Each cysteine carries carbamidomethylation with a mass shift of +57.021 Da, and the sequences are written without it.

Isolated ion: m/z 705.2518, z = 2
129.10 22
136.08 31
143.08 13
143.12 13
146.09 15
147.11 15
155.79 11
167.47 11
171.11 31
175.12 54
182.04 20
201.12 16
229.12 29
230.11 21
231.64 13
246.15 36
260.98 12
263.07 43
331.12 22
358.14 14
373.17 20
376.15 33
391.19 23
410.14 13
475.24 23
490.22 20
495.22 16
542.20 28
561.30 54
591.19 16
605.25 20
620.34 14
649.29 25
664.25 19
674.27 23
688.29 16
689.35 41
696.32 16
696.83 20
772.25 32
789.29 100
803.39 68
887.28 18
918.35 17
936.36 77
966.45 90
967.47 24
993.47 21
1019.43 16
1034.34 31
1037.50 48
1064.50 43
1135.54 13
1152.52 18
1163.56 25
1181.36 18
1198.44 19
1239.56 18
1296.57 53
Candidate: IDM(ox)FDS(ph)DDEAR [high, 99%]
Modifications: oxidation on M3 and phosphorylation on S6
Theoretical neutral mass: 1408.4854 Da
Precursor error: +2.6 ppm
Explained intensity: 37%
Source protein: Ubiquitin carboxyl-terminal hydrolase 7 (math-33, Q7JKC3)
Position in protein: 606-616
Observed mass: 1408.489 Da
Fragment matches:
175.12: y1
246.15: y2
490.22: y4
605.25: y5
772.25: y6
887.28: y7
1034.34: y8
1181.36: y9
591.19: y9^2
229.12: b2
376.15: b3
674.27: y6-H3PO4
789.29: y7-H3PO4
936.36: y8-H3PO4
542.20: y9-H3PO4^2
1198.44: y10-H3PO4
358.14: b3-H2O
201.12: a2
410.14: internal DM(ox)F

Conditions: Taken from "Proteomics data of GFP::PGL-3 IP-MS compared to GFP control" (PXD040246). Taxon: Caenorhabditis elegans. Sample conditions: material: embryos; treatment: heat stress (26 °C); extract: GFP-Trap immunoprecipitation. Digestion protease: trypsin. Spectra were recorded on Orbitrap Exploris 480 using HCD fragmentation.